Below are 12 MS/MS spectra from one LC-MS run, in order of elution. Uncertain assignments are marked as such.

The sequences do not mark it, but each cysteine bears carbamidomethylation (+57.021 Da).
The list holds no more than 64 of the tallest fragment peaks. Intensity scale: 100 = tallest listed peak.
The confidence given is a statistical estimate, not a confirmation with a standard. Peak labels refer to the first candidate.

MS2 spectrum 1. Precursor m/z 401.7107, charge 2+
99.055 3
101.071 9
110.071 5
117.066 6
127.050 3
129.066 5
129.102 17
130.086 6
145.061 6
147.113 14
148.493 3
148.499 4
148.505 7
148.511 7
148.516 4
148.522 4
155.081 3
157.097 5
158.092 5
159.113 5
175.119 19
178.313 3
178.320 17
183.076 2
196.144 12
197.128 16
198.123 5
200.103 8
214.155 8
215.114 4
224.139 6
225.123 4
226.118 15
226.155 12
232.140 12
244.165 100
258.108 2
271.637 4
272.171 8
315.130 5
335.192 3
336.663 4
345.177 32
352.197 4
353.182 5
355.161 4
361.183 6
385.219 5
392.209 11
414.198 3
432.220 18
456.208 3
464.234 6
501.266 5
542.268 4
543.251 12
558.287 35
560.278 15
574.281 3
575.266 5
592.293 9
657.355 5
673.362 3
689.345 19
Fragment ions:
mz,ion
147.113,y(1)
244.165,y(2)
501.266,y(5)
558.287,y(6)
657.355,y(7)
145.061,b(2)
129.102,y(1)-18
130.086,y(1)-17
226.155,y(2)-18
127.050,b(2)-18
226.118,b(3)-18
117.066,a(2)
200.103,int GAA
258.108,int AAD
315.130,int GAAD
355.161,int AADP
Call: GSVGAADPK with an M+1 precursor [confident, 99%]
Elemental formula: C33H56N10O13
Theoretical neutral mass: 800.4028 Da
Neutral mass: 801.407 Da (M+1 peak)
Residues the ladder does not order: G1-S2, A5-D7

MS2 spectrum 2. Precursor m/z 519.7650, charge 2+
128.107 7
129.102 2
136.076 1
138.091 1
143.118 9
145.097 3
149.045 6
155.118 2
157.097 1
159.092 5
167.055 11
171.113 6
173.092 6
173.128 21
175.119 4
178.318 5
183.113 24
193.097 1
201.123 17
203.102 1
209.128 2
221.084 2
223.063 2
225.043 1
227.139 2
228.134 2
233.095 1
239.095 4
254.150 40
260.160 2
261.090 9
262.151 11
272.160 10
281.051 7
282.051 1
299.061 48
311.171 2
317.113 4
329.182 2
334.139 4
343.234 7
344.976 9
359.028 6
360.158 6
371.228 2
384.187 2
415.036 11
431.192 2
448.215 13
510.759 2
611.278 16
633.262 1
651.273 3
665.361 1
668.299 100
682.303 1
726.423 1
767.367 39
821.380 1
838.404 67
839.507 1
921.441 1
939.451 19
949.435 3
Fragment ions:
mz,ion
175.119,y(1)
262.151,y(2)
448.215,y(4)
611.278,y(5)
668.299,y(6)
767.367,y(7)
384.187,y(7)^2
838.404,y(8)
939.451,y(9)
201.123,b(2)
272.160,b(3)
371.228,b(4)
431.192,y(4)-17
651.273,y(6)-17
821.380,y(8)-17
921.441,y(9)-18
183.113,b(2)-18
254.150,b(3)-18
173.128,a(2)
343.234,a(4)
510.759,parent-18^2
129.102,int VG-28
143.118,int AV-28
145.097,int TA-28
157.097,int VG
171.113,int AV
173.092,int TA
228.134,int AVG
329.182,int TAVG
136.076,immonium Y
Call: VTAVGYGESR [confident, 99%]
Elemental formula: C44H71N13O16
Theoretical neutral mass: 1037.5142 Da
Precursor mass error: +1.2 ppm
Neutral mass: 1037.515 Da
Residues the ladder does not order: G7-E8

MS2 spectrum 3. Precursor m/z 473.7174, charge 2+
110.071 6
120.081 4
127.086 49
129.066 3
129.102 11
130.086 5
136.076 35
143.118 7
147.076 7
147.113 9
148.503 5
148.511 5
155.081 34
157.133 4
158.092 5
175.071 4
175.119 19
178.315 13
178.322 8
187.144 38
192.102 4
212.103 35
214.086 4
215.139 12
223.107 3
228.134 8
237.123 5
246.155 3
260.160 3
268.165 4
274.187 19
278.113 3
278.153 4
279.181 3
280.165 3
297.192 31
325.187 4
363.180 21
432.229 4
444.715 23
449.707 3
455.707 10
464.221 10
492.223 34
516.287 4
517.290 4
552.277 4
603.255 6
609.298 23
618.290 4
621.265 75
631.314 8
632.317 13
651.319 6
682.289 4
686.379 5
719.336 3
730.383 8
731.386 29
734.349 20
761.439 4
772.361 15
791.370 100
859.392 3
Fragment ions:
mz,ion
175.119,y(1)
274.187,y(2)
552.277,y(4)
609.298,y(5)
772.361,y(6)
859.392,y(7)
175.071,b(2)
158.092,y(1)-17
147.076,a(2)
136.076,immonium Y
Call: SSYGYDVR [fairly confident, 90%]
Elemental formula: C41H59N11O15
Theoretical neutral mass: 945.4192 Da
Precursor mass error: +1.1 ppm
Neutral mass: 945.420 Da
Peptide ends: one end was not made by the enzyme
Residues the ladder does not order: Y5-D6

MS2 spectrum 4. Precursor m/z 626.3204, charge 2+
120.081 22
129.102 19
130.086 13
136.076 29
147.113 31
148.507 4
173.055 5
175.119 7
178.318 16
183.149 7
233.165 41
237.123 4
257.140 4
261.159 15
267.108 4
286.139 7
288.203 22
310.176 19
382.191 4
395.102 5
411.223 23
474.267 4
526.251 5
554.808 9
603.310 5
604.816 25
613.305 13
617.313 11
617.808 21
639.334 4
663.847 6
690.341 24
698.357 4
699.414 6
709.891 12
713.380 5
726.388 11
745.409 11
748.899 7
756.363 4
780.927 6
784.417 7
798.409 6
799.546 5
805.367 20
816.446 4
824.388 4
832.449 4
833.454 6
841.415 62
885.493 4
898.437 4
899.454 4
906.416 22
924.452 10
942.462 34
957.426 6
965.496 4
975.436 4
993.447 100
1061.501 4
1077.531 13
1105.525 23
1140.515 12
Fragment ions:
mz,ion
147.113,y(1)
310.176,y(2)
411.223,y(3)
526.251,y(4)
639.334,y(5)
613.305,b(5)
726.388,b(6)
841.415,b(7)
942.462,b(8)
1105.525,b(9)
129.102,y(1)-18
130.086,y(1)-17
824.388,b(7)-17
924.452,b(8)-18
1077.531,a(9)
617.313,parent-18^2
617.808,parent-17^2
136.076,immonium Y
Call: (carb)-GLRNELDTYK [leaning, 70%]
Neutral mass: 1250.626 Da

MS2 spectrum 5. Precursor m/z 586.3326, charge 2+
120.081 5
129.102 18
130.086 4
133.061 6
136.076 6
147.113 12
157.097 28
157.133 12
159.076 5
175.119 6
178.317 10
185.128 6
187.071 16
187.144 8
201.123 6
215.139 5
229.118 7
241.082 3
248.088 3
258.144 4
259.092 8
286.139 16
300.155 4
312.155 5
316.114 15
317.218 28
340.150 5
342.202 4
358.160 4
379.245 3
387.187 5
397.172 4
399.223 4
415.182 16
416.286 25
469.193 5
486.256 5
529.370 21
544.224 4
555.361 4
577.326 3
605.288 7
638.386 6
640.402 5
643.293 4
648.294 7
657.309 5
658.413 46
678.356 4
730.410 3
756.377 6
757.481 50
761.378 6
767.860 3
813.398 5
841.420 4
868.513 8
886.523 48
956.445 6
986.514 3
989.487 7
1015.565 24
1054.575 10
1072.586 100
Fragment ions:
mz,ion
147.113,y(1)
317.218,y(3)
416.286,y(4)
529.370,y(5)
658.413,y(6)
187.071,b(2)
300.155,b(3)
399.223,b(4)
643.293,b(6)
756.377,b(7)
129.102,y(1)-18
130.086,y(1)-17
640.402,y(6)-18
159.076,a(2)
577.326,parent-18^2
340.150,int DEI-18
342.202,int EIV
358.160,int DEI
Call: ADLVDEIVGLK [confident, 99%]
Elemental formula: C52H90N12O18
Theoretical neutral mass: 1170.6496 Da
Precursor mass error: +0.9 ppm
Neutral mass: 1170.651 Da
Peptide ends: one end was not made by the enzyme
Residues the ladder does not order: A1-D2, G9-L10

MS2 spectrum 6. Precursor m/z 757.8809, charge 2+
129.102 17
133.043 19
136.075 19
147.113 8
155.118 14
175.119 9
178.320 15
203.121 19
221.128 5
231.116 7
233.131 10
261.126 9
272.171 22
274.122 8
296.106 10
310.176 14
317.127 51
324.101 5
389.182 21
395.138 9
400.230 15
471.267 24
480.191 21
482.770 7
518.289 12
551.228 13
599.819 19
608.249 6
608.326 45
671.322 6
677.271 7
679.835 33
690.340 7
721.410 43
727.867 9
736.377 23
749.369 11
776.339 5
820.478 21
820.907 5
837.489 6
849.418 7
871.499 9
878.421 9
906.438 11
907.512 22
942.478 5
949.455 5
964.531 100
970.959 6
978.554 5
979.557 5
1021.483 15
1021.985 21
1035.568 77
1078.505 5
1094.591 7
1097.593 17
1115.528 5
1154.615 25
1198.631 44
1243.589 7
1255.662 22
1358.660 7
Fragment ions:
mz,ion
175.119,y(1)
272.171,y(2)
400.230,y(3)
471.267,y(4)
608.326,y(5)
721.410,y(6)
820.478,y(7)
907.512,y(8)
964.531,y(9)
482.770,y(9)^2
1035.568,y(10)
518.289,y(10)^2
1198.631,y(11)
599.819,y(11)^2
1358.660,y(12)
679.835,y(12)^2
317.127,b(2)
480.191,b(3)
551.228,b(4)
608.249,b(5)
1115.528,b(10)
1243.589,b(11)
671.322,y(12)-17^2
677.271,b(6)-18
776.339,b(7)-18
129.102,a(1)
749.369,parent-17^2
296.106,int CY-28
324.101,int CY
395.138,int CYA
133.043,immonium C(cam)
136.075,immonium Y
Call: (carb)-LCYAGSVLHAQPR [fairly confident, 85%]
Elemental formula: C65H103N21O19S
Theoretical neutral mass: 1513.7460 Da
Precursor mass error: +0.8 ppm
Neutral mass: 1513.747 Da
Residues the ladder does not order: none

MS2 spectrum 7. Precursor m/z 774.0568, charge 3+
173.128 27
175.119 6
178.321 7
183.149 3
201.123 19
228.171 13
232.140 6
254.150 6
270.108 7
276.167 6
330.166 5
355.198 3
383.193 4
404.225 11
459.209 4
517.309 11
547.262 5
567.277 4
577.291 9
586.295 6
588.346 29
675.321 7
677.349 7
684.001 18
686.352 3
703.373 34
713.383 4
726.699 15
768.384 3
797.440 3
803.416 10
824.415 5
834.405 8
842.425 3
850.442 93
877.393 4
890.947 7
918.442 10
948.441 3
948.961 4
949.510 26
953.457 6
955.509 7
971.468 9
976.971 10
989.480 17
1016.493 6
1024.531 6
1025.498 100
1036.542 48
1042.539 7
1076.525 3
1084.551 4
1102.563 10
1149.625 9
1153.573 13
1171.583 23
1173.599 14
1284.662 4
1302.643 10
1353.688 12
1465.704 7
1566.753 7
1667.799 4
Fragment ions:
mz,ion
175.119,y(1)
232.140,y(2)
547.262,y(4)
675.321,y(5)
803.416,y(6)
918.442,y(7)
989.480,y(8)
1102.563,y(9)
1173.599,y(10)
1302.643,y(11)
1465.704,y(12)
1566.753,y(13)
1667.799,y(14)
834.405,y(14)^2
890.947,y(15)^2
976.971,y(17)^2
1025.498,y(18)^2
684.001,y(18)^3
726.699,y(19)^3
971.468,y(8)-18
1084.551,y(9)-18
1016.493,y(18)-18^2
254.150,b(2)-17
768.384,parent-17^3
270.108,int PGD
330.166,int DLT
383.193,int PGDL
Call: (carb)-VKPGDLTTYEALADKQWEGR [fairly confident, 85%]
Elemental formula: C102H158N28O34
Theoretical neutral mass: 2319.1495 Da
Precursor mass error: -0.4 ppm
Neutral mass: 2319.149 Da
Residues the ladder does not order: G4-D5, W17-E18

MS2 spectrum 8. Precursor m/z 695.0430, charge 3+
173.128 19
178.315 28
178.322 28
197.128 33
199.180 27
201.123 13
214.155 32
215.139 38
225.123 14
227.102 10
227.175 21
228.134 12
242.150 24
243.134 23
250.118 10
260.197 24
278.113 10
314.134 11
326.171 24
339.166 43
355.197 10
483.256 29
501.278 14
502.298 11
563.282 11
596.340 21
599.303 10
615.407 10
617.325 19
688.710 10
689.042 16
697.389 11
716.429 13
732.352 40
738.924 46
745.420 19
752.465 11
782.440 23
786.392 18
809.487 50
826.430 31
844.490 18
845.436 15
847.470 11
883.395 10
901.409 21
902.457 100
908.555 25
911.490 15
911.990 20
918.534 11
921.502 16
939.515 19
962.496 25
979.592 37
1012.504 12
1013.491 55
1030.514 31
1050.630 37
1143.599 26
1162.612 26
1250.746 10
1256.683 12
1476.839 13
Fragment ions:
mz,ion
260.197,y(2)
615.407,y(5)
752.465,y(6)
809.487,y(7)
908.555,y(8)
979.592,y(9)
1050.630,y(10)
1250.746,y(12)
1476.839,y(14)
738.924,y(14)^2
782.440,y(15)^2
243.134,b(2)
911.990,y(17)-18^2
225.123,b(2)-18
339.166,b(3)-18
215.139,a(2)
689.042,parent-18^3
228.134,int AVG
242.150,int AAV
314.134,int SPE
Call: Q(deam)LNYSPESLAAVGHLLEIK [leaning, 65%] / QLNYSPESLAAVGHLLEIK with an M+1 precursor [doubtful, 15%] / QLN(deam)YSPESLAAVGHLLEIK [doubtful, 10%]
Either deamidation, or the instrument picked a heavier isotope.
Neutral mass: 2082.107 Da
Further peaks fit a co-eluting peptide: EITPSAVQLLQGLDDQQVK (3+, m/z 694.71): y(4) 502.298, b(6) 599.303, y(5) 617.325, y(6) 732.352, b(8) 826.430, y(7) 845.436, y(8) 902.457, b(9) 939.515, y(9) 1030.514, y(10) 1143.599, y(11) 1256.683

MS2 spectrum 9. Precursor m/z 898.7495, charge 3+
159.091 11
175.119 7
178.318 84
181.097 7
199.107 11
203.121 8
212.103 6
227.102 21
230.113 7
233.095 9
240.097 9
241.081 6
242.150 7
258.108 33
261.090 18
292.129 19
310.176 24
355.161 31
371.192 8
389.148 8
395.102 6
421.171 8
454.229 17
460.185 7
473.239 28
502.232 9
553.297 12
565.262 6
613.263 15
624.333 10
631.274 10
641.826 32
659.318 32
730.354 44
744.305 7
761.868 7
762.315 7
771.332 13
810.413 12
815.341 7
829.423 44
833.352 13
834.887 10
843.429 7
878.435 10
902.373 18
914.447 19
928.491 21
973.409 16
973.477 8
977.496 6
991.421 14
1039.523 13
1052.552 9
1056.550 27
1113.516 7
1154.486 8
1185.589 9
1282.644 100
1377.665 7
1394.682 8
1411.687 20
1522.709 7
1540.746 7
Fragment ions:
mz,ion
310.176,y(2)
473.239,y(3)
659.318,y(4)
730.354,y(5)
829.423,y(6)
928.491,y(7)
1056.550,y(8)
1185.589,y(9)
1282.644,y(10)
641.826,y(10)^2
1411.687,y(11)
261.090,b(2)
502.232,b(4)
631.274,b(5)
762.315,b(6)
833.352,b(7)
991.421,b(9)
1154.486,b(10)
1039.523,y(8)-17
1522.709,y(12)-17
761.868,y(12)-17^2
613.263,b(5)-18
744.305,b(6)-18
815.341,b(7)-18
902.373,b(8)-18
973.409,b(9)-18
233.095,a(2)
199.107,int EP-28
212.103,int ASA-18
227.102,int EP
230.113,int ASA
240.097,int QE-18
242.150,int IQ
258.108,int QE
292.129,int YQ
355.161,int QEP
371.192,int IQE
389.148,int QEM
421.171,int YQE
454.229,int PEQV
460.185,int QEMA
553.297,int PEQVV
624.333,int PEQVVA
159.091,immonium W
Call: EMIQEMASAYQEPEQVVAWYYK with an M+1 precursor [confident, 99%]
Elemental formula: C122H177N27O38S2
Theoretical neutral mass: 2692.2189 Da
Neutral mass: 2693.227 Da (M+1 peak)
Residues the ladder does not order: E1-M2, I3-Q4, S8-A9, Y21-K22

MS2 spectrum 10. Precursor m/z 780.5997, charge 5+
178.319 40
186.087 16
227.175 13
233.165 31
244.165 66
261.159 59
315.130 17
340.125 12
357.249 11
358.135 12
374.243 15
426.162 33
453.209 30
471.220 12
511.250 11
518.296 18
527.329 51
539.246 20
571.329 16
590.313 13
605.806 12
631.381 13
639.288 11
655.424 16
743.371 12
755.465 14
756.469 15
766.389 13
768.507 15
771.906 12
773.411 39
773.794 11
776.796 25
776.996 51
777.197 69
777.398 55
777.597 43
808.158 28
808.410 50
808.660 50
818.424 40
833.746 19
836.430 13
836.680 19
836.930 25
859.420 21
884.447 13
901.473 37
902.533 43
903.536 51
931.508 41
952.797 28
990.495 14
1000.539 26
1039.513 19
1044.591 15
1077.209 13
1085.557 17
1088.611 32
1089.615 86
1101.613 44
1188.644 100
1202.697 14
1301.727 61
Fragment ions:
mz,ion
527.329,y(5)
655.424,y(6)
768.507,y(7)
571.329,y(11)^2
766.389,y(15)^2
859.420,y(17)^2
833.746,y(25)^3
952.797,y(28)^3
990.495,y(29)^3
1039.513,y(30)^3
1077.209,y(31)^3
315.130,b(3)
426.162,b(4)-17
539.246,b(5)-17
776.796,parent-18^5
776.996,parent-17^5
186.087,int GAG
358.135,int DAGN
374.243,int ILF
777.197,parent-17^5+i
777.398,parent-17^5+2i
777.597,parent-17^5+3i
Call: QEGQIILFIDELHTMVGAGKGEGSMDAGNMLKPALAR with an M+1 precursor [leaning, 75%] / QEGQIILFIDELHTMVGAGKGEGAM(ox)DAGNMLKPALAR with an M+1 precursor [doubtful, 15%]
Another sequence also explains some of the peaks.
Neutral mass: 3897.962 Da (M+1 peak)

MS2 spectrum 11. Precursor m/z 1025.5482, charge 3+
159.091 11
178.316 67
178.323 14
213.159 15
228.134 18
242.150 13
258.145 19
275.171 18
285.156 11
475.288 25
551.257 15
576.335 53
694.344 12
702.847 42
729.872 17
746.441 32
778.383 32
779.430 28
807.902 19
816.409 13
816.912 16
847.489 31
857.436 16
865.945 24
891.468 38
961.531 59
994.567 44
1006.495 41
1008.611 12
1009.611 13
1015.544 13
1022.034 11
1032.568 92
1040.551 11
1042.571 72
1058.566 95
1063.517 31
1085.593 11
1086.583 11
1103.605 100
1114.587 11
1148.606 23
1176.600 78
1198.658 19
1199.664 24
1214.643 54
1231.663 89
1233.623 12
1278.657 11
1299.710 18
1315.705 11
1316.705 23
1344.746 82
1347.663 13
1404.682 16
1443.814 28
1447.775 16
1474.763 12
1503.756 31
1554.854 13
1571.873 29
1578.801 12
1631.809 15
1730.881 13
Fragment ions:
mz,ion
891.468,y(9)
1148.606,y(12)
242.150,b(3)
1503.756,y(16)-17
1730.881,y(18)-18
865.945,y(18)-18^2
1315.705,y(26)-17^2
Call: LGAGQQLRVMALSLDN(deam)SLGGSLATDGSLTVK with an M+1 precursor [doubtful, 35%] / LGAGQ(deam)QLRVMALSLDNSLGGSLATDGSLTVK with an M+1 precursor [doubtful, 10%] / LGAGQQ(deam)LRVMALSLDNSLGGSLATDGSLTVK with an M+1 precursor [doubtful, 10%]
Neutral mass: 3073.623 Da (M+1 peak)

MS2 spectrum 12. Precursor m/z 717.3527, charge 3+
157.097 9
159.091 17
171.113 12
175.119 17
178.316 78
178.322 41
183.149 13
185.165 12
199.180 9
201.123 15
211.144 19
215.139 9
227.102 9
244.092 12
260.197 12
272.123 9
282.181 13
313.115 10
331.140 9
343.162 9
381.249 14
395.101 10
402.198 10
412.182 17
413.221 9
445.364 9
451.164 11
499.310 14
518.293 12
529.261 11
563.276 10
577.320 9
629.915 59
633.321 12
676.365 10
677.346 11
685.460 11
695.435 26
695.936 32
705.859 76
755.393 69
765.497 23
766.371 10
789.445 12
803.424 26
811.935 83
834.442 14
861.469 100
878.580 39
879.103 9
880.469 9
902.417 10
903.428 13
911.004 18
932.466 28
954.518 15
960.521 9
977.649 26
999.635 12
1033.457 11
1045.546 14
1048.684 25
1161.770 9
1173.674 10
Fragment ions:
mz,ion
518.293,y(6)
633.321,y(7)
803.424,y(9)
932.466,y(10)
1045.546,y(11)
331.140,b(3)
902.417,b(8)
1033.457,b(9)
201.123,y(2)-17
159.091,immonium W
903.428,b(8)+i
Call: SGWAQMLQMAIEGLDGVGSAK with an M+1 precursor [fairly confident, 90%]
Elemental formula: C92H149N25O30S2
Theoretical neutral mass: 2148.0344 Da
Neutral mass: 2149.036 Da (M+1 peak)
Residues the ladder does not order: S1-W3, A4-Q8, G13-L14, G16-K21

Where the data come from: Recorded for this sample: organism: Homo sapiens; method: Orbitrap Fusion Lumos, trypsin digest, EThcD. Protease used: trypsin. Ion dissociation was performed by HCD.